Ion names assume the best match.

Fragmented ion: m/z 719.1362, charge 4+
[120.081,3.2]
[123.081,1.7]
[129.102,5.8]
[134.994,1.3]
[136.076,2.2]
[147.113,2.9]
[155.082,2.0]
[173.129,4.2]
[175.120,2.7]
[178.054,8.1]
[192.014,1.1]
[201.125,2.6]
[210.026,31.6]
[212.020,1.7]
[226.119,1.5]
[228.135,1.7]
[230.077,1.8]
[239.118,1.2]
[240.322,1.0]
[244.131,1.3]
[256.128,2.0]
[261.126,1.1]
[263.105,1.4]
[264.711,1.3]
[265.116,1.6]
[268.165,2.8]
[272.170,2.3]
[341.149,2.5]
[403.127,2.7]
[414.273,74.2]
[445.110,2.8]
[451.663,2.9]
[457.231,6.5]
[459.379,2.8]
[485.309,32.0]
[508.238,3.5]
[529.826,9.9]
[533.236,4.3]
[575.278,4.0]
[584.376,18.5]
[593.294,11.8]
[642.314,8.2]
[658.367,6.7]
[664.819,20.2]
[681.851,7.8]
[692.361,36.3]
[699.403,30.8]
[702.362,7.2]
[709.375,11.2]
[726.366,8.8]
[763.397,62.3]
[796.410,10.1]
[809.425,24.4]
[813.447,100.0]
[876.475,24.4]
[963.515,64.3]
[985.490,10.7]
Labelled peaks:
y1 +K	147.113
y4 +PGI	414.273
y5 +A	485.309
y6 +V	584.376
y7 +D	699.403
y8 +N	813.447
b5	593.294
b6 +V	692.361
b7 +A	763.397
b8 +L	876.475
b9 +S	963.515
b13++	709.375
b15++ +VT	809.425
y1-H2O	129.102
b5-H2O	575.278
internal PG	155.082
internal LS-CO	173.129
internal LS	201.125
internal APG	226.119
internal IN	228.135
internal DN	230.077
internal ATA	244.131
internal VAP	268.165
immonium Y	136.076
Rank 1: KYSVDVALSPDNKVTATASINDVAPGIK (very likely)
Mods: none
Molecular formula: C126H209N33O43
Monoisotopic mass: 2872.5182 Da
Matched intensity: 74%
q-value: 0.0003
Source protein: Uncharacterized protein (CHLRE_05g241950v5, A8I528)
Location: 67-94
Taxon: Chlamydomonas reinhardtii
Observed mass: 2872.516 Da

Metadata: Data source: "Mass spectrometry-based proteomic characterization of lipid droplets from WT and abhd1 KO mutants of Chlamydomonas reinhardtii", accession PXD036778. Organism(s): Chlamydomonas reinhardtii. Conditions of this sample: material: isolated lipid droplets; treatment: nitrogen starvation; genotype: wild type. Proteolytic enzyme: trypsin. Spectra were acquired on Q Exactive HF.